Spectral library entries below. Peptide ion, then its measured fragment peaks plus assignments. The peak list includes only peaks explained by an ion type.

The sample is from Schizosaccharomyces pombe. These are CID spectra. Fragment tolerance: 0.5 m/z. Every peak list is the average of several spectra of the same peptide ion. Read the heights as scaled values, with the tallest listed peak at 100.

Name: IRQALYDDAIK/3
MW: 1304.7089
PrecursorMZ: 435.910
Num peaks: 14
291.80 26 b5++
362.80 45 y6++
373.30 12 b6++
398.30 8 b3
446.30 7 y4
469.30 45 b4
470.40 8 b4 13C
488.30 4 b8++
561.30 34 y5
562.30 8 y5 13C
582.40 35 b5
583.40 8 b5 13C
724.40 100 y6
725.40 33 y6 13C
Certainty: very high

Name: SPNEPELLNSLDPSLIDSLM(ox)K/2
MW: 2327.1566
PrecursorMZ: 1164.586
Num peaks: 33
494.30 9 y4
609.40 6 y5
722.30 4 y6
862.50 5 b8-H2O
880.40 6 b8
951.10 13 y17++
977.50 6 b9-NH3
994.60 6 b9
1019.50 100 y9
1020.50 38 y9 13C
1134.40 25 y10
1135.60 11 y10 13C
1194.70 5 b11
1195.50 3 b11 13C
1247.60 6 y11
1292.60 13 b12-NH3
1293.40 5 b12-NH3 13C
1309.60 69 b12
1310.60 23 b12 13C
1334.40 11 y12
1335.60 7 y12 13C
1431.70 4 y13-NH3
1448.60 18 y13
1449.60 7 y13 13C
1561.60 7 y14
1606.80 4 b15
1674.90 4 y15
1719.80 4 b16
1721.00 5 b16 13C
1834.90 13 b17
1835.80 3 b17 13C
1900.80 10 y17
1902.00 8 y17 13C
Certainty: very high

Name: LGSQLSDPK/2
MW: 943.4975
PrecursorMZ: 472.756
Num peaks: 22
147.20 2 y1
171.10 2 b2
226.10 18 y2-H2O
244.20 88 y2
342.20 3 y3-NH3
359.30 6 y3
378.80 11 y7-H2O++
386.20 3 b4
428.30 3 y4-H2O
446.20 18 y4
481.30 3 b5-H2O
499.30 5 b5
541.30 2 y5-H2O
559.30 15 y5
568.40 4 b6-H2O
683.30 47 b7-H2O
687.40 5 y6
701.20 100 b7
774.50 12 y7
775.50 3 y7 13C
831.40 10 y8
832.50 3 y8 13C
Certainty: very high

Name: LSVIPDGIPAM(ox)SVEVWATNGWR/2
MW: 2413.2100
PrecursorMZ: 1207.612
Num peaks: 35
633.40 6 y5
634.30 3 y5 13C
664.30 6 b7-H2O
682.50 3 b7
704.40 12 y6
705.50 2 y6 13C
777.50 7 b8-H2O
795.40 10 b8
810.40 5 y14++
890.40 19 y7
891.50 9 y7 13C
989.40 8 y8
990.50 5 y8 13C
992.80 11 y18-H2O++ or y18-NH3++
1001.60 78 y18++
1058.10 13 y19++
1101.40 2 y9-NH3
1110.50 2 b11
1118.40 11 y9
1119.40 5 y9 13C
1278.60 2 b13-H2O
1296.70 2 b13
1304.60 6 y11
1305.50 4 y11 13C
1425.60 2 b14
1505.50 3 y13-NH3
1524.60 6 b15
1525.40 2 b15 13C
1601.60 3 y14-H2O
1602.70 5 y14-NH3
1619.60 100 y14
1620.60 62 y14 13C
1789.70 10 y16
1790.80 5 y16 13C
1984.80 2 y18-NH3
Certainty: very high

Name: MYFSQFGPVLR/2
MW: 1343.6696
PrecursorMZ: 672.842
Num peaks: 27
267.20 18 a2
288.30 9 y2
442.30 21 b3
443.40 7 b3 13C
484.30 70 y4
485.30 10 y4 13C
526.10 27 y9++
529.20 12 b4
541.40 100 y5
542.40 23 y5 13C
607.60 7 y10++
657.30 61 b5
658.20 22 b5 13C
663.70 33 precursor-H2O++
688.40 81 y6
689.40 17 y6 13C
786.30 12 b6-H2O
804.40 37 b6
805.40 11 b6 13C
816.50 28 y7
817.50 7 y7 13C
861.30 30 b7
862.40 9 b7 13C
903.50 40 y8
904.40 10 y8 13C
1050.60 51 y9
1051.60 18 y9 13C
Certainty: very high